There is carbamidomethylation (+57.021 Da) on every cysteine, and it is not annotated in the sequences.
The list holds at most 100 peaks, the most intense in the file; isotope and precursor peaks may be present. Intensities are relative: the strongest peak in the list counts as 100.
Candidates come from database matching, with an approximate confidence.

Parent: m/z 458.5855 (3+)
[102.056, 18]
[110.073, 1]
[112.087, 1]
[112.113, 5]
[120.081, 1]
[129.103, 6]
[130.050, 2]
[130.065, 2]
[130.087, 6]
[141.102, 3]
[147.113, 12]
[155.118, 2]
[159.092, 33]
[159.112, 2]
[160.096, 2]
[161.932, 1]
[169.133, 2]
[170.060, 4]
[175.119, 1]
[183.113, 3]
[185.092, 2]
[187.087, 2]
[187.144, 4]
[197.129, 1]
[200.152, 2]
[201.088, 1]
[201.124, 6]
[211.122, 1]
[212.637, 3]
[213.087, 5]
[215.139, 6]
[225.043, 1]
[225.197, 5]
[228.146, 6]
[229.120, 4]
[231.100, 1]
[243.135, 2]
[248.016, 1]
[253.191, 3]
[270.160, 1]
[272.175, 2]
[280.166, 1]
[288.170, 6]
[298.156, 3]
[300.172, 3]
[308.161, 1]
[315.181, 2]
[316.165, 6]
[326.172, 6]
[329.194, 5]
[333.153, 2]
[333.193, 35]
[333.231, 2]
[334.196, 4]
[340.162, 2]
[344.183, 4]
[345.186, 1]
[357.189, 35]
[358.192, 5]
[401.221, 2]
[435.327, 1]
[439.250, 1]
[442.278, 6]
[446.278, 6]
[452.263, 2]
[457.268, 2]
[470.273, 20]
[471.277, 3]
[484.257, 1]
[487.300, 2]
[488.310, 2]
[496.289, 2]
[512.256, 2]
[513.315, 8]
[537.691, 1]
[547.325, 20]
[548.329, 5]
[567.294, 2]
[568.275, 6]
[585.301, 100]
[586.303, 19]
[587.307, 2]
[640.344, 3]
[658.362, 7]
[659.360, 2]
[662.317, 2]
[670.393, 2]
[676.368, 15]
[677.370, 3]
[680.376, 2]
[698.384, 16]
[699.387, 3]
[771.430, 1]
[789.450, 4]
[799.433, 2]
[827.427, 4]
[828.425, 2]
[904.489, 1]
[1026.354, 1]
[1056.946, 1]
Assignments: 147.113 y1, 333.193 y2, 446.278 y3, 547.325 y4, 676.368 y5, 789.450 y6, 228.146 b2, 357.189 b3, 470.273 b4, 585.301 b5, 698.384 b6, 827.427 b7, 129.103 y1-H2O, 130.087 y1-NH3, 315.181 y2-H2O, 316.165 y2-NH3, 658.362 y5-H2O, 211.122 b2-NH3, 340.162 b3-NH3, 452.263 b4-H2O, 567.294 b5-H2O, 568.275 b5-NH3, 680.376 b6-H2O, 200.152 a2, 329.194 a3, 442.278 a4, 670.393 a6, 799.433 a7, 187.144 internal TL-CO, 197.129 internal TL-H2O, 201.088 internal AE, 201.124 internal LD-CO, 213.087 internal ET-H2O, 215.139 internal TL, 229.120 internal LD, 231.100 internal ET, 243.135 internal EL, 272.175 internal LW-CO, 300.172 internal LW, 326.172 internal LET-H2O, 344.183 internal LET, 401.221 internal TLW, 457.268 internal LETL, 102.056 E immonium, 112.087 R-NH3 immonium, 159.092 W immonium, 160.096 W immonium iso1, 334.196 y2 iso1, 345.186 internal LET iso1, 358.192 b3 iso1, 471.277 b4 iso1, 548.329 y4 iso1, 586.303 b5 iso1, 587.307 b5 iso2, 659.360 y5-H2O iso1, 677.370 y5 iso1, 699.387 b6 iso1, 828.425 b7 iso1
Assignment: RAELDLETLWK, confident
Calculated monoisotopic mass: 1372.7351 Da
Mass error: -0.3 ppm
Bond coverage: 9 of 10
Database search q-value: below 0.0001
Protein match: ATPase synthesis protein 25 (FUG_LOCUS89273, A0A2H3HAE3)
Residues: 273-283
Organism: Gibberella zeae
Order taken from the database: R1-A2

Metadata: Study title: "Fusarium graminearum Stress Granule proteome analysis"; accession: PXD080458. The sample was obtained from Fusarium graminearum. Stress granule-enriched fraction separated by SDS-PAGE; bands excised and trypsin digested; EASY-nLC-1000 with PepMap C18, 90 min gradient; Q Exactive, positive mode, data-dependent top-10 HCD. Sample conditions: extract: stress granule-enriched fraction. Digest: trypsin. Spectrometer: Q Exactive.